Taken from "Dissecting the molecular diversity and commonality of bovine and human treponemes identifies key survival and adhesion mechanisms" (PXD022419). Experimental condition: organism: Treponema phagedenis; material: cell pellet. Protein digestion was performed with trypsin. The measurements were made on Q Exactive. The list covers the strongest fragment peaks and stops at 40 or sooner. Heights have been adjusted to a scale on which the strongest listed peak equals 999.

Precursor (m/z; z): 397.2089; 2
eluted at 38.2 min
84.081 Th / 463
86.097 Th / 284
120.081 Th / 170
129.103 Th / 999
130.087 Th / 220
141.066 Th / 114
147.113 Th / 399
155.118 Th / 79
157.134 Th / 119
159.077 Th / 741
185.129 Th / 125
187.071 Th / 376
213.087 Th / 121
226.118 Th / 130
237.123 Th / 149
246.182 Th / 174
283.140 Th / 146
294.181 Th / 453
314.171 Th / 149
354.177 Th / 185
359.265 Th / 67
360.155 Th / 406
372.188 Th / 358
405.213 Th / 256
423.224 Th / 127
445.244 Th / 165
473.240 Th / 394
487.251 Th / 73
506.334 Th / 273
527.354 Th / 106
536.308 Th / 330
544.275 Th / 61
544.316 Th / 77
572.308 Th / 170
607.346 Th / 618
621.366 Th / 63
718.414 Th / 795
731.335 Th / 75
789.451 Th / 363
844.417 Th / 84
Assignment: DAALEFK [0.99]
Chemical formula: C36H56N8O12
Monoisotopic mass: 792.4018 Da
Share of listed intensity explained: 53%
Cleavages seen: 5 of 6
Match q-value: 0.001
Measured neutral mass: 792.403 Da
Residues the ladder does not order: D1-A2
Fragment assignments: 84.081 is Imm-K-NH3, 86.097 is Imm-L/I, 120.081 is Imm-F, 129.103 is y1-H2O, 130.087 is y1-NH3, 147.113 is y1, 159.077 is a2, 187.071 is b2, 294.181 is y2, 314.171 is internal-ALE, 405.213 is y3-H2O, 423.224 is y3, 536.308 is y4, 607.346 is y5
Probable second peptide in the scan: VGDKAPDFLVK (3+, m/z 396.89): 246.182 is y2, 359.265 is y3, 506.334 is y4, 621.366 is y5, 718.414 is y6, 789.451 is y7